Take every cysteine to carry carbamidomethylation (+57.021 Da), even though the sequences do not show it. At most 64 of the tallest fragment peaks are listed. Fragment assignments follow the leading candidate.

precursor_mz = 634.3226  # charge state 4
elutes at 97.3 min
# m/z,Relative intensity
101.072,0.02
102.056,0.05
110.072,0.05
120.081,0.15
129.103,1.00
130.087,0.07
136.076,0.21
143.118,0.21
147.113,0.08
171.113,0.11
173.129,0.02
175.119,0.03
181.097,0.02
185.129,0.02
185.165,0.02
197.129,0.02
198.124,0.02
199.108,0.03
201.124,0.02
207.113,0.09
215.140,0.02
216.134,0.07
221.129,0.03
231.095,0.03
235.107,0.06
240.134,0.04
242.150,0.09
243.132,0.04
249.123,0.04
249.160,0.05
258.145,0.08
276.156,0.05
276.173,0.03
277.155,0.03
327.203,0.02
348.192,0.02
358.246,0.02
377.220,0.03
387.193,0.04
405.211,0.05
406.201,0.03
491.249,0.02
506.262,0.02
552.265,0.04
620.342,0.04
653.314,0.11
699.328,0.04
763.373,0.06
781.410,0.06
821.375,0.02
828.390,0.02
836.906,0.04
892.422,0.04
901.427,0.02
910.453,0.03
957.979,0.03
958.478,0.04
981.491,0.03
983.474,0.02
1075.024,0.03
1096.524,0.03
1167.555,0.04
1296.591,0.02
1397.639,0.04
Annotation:
129.103  y(1)-18
136.076  imm(Y)
120.081  imm(F)
653.314  y(5)
242.150  internal-GIA
258.145  y(2)-18
147.113  y(1)
130.087  y(1)-17
216.134  b(2)
763.373  y(13)^2
781.410  y(6)
102.056  imm(E)
276.156  y(2)
405.211  internal-EFK
958.478  y(16)^2 iso1
552.265  y(4)
892.422  y(15)-18^2
699.328  y(12)^2
1397.639  y(12)
1167.555  y(10)
620.342  b(6)
836.906  y(14)^2
387.193  y(3)-18
981.491  y(8)
199.108  b(2)-17
1096.524  y(9)
377.220  internal-FKT
957.979  y(16)^2
1075.024  y(18)^2
910.453  y(7)
491.249  y(8)^2
901.427  y(15)^2
198.124  b(2)-18
1296.591  y(11)
506.262  internal-EFKT
348.192  internal-IAY
828.390  y(14)-17^2
Matches:
#1 SKGIAYIEFKTEADAEKTFEEK (99%)
Mods: none; Monoisotopic mass: 2533.2588 Da; Matched intensity: 72%; Cleavages seen: 17 of 21; Source protein: Nucleolin (NCL, P19338); Position in protein: 428-449; Taxon: Homo sapiens; Order not shown by the fragments: S1-K2, G3-I4, A5-Y6, F19-E20

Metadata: Species of origin: Homo sapiens. The sample: strain: HUVEC (primary human umbilical vein endothelial cells); material: endothelial cells; treatment: interleukin 1-beta; extract: nuclear protein fraction; method: label-free DDA, Q Exactive. The enzyme used for digestion was trypsin. The peptide ions were fragmented by HCD.